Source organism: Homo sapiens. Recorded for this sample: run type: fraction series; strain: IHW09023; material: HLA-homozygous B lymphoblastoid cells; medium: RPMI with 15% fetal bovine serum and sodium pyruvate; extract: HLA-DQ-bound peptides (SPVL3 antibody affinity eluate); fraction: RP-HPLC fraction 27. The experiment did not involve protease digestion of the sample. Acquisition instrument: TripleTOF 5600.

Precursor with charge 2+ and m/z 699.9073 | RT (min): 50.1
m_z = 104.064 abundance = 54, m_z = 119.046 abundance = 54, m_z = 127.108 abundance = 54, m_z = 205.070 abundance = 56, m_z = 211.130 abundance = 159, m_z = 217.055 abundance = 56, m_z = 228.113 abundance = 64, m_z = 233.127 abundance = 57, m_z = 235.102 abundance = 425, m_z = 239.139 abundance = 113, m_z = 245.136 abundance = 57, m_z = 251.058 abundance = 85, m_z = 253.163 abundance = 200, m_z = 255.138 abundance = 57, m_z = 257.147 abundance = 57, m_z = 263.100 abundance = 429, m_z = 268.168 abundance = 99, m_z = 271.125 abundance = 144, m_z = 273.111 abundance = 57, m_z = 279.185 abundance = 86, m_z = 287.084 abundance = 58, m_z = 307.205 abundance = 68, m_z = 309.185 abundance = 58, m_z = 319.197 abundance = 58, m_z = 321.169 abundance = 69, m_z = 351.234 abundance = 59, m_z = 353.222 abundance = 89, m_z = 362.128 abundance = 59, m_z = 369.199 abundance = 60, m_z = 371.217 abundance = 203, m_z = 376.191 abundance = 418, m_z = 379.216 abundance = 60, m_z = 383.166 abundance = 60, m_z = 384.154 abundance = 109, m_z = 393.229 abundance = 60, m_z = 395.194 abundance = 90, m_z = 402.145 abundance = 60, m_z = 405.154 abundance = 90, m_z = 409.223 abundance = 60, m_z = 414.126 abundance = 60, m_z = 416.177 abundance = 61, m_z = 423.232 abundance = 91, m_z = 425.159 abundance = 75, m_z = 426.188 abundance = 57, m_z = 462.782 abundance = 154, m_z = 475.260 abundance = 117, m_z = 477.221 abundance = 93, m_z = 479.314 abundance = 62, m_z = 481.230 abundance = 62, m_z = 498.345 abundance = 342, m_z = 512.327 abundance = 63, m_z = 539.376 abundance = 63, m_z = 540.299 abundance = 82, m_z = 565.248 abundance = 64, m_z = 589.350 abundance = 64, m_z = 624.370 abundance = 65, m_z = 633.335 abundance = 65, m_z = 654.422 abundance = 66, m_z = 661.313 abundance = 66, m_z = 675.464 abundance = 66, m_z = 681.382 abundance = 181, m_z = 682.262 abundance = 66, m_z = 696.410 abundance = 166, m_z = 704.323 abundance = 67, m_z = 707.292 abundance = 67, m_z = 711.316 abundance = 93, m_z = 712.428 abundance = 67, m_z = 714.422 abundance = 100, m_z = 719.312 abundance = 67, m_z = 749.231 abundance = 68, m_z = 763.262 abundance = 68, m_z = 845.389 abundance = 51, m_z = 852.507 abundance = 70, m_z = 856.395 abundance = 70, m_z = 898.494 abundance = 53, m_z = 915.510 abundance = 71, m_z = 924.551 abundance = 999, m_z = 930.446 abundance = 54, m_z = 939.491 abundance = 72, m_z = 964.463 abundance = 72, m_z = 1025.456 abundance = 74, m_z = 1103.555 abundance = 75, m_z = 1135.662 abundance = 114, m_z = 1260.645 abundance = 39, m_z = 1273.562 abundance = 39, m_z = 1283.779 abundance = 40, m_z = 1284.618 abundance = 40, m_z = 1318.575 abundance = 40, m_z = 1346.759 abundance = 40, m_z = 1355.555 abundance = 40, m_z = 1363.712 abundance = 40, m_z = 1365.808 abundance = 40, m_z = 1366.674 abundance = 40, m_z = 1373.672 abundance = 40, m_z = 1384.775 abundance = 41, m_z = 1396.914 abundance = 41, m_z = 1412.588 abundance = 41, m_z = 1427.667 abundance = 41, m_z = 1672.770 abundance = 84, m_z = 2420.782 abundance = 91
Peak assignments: 924.551: y8 | 263.100: b2 | 376.191: b3 | 498.345: y4 | 696.410: y6-H2O | 462.782: y8²⁺ | 475.260: b4 | 714.422: y6 | 512.327: y9²⁺ | 1283.779: b11
Interpretation: DFIVPLTDLRIP (almost certain, 99%)
Formula: C66H107N15O18 | Theoretical neutral mass: 1397.7919 Da | Error: +5.9 ppm | Matched intensity: 30% | Source protein: Apolipoprotein B-100 (APOB, P04114) | Position in protein: 2616-2627 | Observed mass: 1397.800 Da | Order not shown by the fragments: D1-F2, P5-L6, T7-D8, L9-I11